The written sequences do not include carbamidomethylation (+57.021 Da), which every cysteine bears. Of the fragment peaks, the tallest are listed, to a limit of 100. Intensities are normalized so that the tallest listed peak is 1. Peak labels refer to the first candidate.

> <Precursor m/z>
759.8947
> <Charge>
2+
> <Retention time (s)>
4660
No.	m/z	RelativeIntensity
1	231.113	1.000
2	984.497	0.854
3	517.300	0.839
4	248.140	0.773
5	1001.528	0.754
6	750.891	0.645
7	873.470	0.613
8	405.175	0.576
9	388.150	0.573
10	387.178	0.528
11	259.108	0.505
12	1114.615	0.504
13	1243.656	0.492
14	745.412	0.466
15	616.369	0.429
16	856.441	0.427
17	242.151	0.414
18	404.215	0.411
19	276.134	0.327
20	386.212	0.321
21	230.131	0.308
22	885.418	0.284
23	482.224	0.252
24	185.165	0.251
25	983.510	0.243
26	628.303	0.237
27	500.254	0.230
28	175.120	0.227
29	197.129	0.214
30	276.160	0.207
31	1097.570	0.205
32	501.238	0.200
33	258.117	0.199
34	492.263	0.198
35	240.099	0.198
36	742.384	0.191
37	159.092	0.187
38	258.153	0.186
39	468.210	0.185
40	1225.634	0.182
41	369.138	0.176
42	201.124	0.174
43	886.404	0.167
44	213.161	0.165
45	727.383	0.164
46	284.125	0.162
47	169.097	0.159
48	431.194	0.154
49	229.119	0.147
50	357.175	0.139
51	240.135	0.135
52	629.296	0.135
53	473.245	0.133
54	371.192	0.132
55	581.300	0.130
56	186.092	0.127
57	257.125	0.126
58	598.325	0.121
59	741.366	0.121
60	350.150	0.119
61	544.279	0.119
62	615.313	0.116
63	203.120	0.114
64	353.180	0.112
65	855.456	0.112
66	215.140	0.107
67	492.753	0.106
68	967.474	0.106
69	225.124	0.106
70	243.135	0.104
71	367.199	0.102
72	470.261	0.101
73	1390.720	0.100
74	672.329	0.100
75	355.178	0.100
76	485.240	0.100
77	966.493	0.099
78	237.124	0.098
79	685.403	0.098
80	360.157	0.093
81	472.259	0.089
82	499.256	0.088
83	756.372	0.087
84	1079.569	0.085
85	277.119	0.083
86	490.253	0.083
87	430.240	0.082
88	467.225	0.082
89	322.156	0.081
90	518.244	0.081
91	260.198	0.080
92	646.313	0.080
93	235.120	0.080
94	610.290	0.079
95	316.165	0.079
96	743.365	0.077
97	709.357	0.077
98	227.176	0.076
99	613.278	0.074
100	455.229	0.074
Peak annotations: 404.215 (y3), 517.300 (y4), 616.369 (y5), 745.412 (y6), 873.470 (y7), 1001.528 (y8), 1114.615 (y9), 1390.720 (y11), 276.134 (b2), 405.175 (b3), 855.456 (y7-H2O), 856.441 (y7-NH3), 983.510 (y8-H2O), 492.263 (y8-H2O++), 492.753 (y8-NH3++), 259.108 (b2-NH3), 388.150 (b3-NH3), 500.254 (b4-H2O), 501.238 (b4-NH3), 629.296 (b5-NH3), 756.372 (b6-H2O), 885.418 (b7-H2O), 886.404 (b7-NH3), 1097.570 (b9-H2O), 1225.634 (b10-H2O), 248.140 (a2), 750.891 (parent-H2O++), 185.165 (internal-VL-CO), 201.124 (internal-EV-CO), 213.161 (internal-VL), 215.140 (internal-EI-CO), 225.124 (internal-EI-H2O), 229.119 (internal-EV), 242.151 (internal-IQ), 243.135 (internal-EI), 257.125 (internal-QQ), 277.119 (internal-FE), 353.180 (internal-EIQ-H2O), 357.175 (internal-QEV), 371.192 (internal-EIQ), 470.261 (internal-QEVL), 485.240 (internal-QQEV), 499.256 (internal-EIQQ)
First choice: QFEIQQEVLQEK - 0.99
Formula: C67H107N17O23; Theoretical neutral mass: 1517.7726 Da; Mass error: +1.5 ppm; Backbone bonds with an ion: 9 of 11

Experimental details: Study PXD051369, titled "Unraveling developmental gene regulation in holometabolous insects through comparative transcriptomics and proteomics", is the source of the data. Taxonomy: Bombyx mori. Sample conditions: material: whole animal; time: pupa, day 3 post-pupation; stage: pupa. The sample was digested using trypsin. Tandem mass spectra were obtained on Orbitrap Exploris 480 by means of HCD fragmentation.